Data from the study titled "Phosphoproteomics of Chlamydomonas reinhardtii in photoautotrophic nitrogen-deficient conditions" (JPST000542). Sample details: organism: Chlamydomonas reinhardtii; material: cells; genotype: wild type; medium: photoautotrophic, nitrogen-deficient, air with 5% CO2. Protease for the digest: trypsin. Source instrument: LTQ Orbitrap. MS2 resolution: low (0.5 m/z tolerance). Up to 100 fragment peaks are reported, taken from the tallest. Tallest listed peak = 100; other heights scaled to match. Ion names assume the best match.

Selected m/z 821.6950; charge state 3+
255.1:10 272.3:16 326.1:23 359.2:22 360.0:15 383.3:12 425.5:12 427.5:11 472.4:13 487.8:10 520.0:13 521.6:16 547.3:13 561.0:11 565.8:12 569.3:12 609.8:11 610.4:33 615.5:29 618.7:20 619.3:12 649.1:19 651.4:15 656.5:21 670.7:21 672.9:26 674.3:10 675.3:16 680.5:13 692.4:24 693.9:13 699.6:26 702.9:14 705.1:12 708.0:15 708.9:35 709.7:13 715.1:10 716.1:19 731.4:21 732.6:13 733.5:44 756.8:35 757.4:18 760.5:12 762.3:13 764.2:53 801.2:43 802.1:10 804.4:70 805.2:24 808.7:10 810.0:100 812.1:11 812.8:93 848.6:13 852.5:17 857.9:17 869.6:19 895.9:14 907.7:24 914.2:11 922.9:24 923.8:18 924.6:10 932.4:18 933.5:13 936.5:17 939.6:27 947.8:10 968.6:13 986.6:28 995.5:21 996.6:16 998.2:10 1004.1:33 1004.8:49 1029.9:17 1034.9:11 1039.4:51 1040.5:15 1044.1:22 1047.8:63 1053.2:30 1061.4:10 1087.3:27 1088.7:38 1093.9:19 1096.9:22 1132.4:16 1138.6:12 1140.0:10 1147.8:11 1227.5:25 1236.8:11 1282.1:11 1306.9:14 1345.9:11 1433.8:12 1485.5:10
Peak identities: 272.3 (y2+) | 359.2 (y3+) | 472.4 (y4+) | 733.5 (y6+) | 804.4 (y7+) | 932.4 (y8+) | 1227.5 (y11+) | 699.6 (y13++) | 569.3 (b12++) | 1053.2 (b21++) | 1147.8 (y23-H3PO4++) | 675.3 (b7-H2O+) | 1004.1 (b21-H3PO4++) | 1047.8 (b22-H3PO4++) | 922.9 (b19++ or y19-H3PO4++) | 933.5 (y8+ iso1)
Possible identities: {"ANTPHDGQSTGAVS(+79.97)GAQANM(+15.99)LSPR": 0.75, "ANT(+79.97)PHDGQSTGAVSGAQANM(+15.99)LSPR": 0.15, "ANTPHDGQS(+79.97)TGAVSGAQANM(+15.99)LSPR": 0.05}
Neutral mass: 2462.063 Da